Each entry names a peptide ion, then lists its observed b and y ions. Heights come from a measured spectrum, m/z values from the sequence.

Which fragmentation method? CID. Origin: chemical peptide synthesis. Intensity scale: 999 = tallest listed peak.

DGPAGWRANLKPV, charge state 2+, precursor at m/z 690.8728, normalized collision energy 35
633.3593(999) y12++,1166.6066(689) b11,1038.5116(350) b10,215.1390(200) y2,584.2463(160) b6
632.3333(130) b12++,925.4275(70) b9,641.3981(60) y6,343.2340(40) y3,519.7594(40) b10++
604.8486(40) y11++,740.3475(30) b7,811.3846(30) b8,1040.6000(30) y9,398.1670(20) b5
797.4992(20) y7,983.5785(20) y8,270.1085(10) b3,341.1456(10) b4

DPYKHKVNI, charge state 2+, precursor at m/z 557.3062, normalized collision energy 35
499.7927(999) y8++,610.3671(130) y5,451.2664(100) y7++,491.7589(90) b8++,738.4621(50) y6
246.1448(30) y2,376.1503(30) b3,434.7374(30) b7++,473.3082(30) y4,504.2453(30) b4
868.4676(30) b7,769.3992(20) b6

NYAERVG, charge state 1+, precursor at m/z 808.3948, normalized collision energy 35
634.2944(999) b5,733.3628(390) b6,331.2088(340) y3,349.1506(220) b3,694.3519(100) y6
278.1135(90) b2,531.2885(90) y5,478.1932(80) b4,460.2514(60) y4

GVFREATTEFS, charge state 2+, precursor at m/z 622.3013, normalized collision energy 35
569.7800(999) b10++,991.4843(440) b9,496.2458(190) b9++,761.3940(170) b7,253.1183(160) y2
660.3464(160) b6,862.4418(160) b8,584.2562(100) y5,483.2086(90) y4,544.2563(40) y9++
382.1609(30) y3,460.2667(30) b4,589.3093(20) b5,304.1656(10) b3,784.3359(10) y7
1087.5055(10) y9

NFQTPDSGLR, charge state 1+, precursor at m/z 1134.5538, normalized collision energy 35
432.2565(999) y4,1020.5109(270) y9,847.3581(80) b8,873.4424(60) y8,644.3362(50) y6
745.3839(40) y7,960.4421(40) b9,345.2245(20) y3,547.2834(20) y5,790.3366(20) b7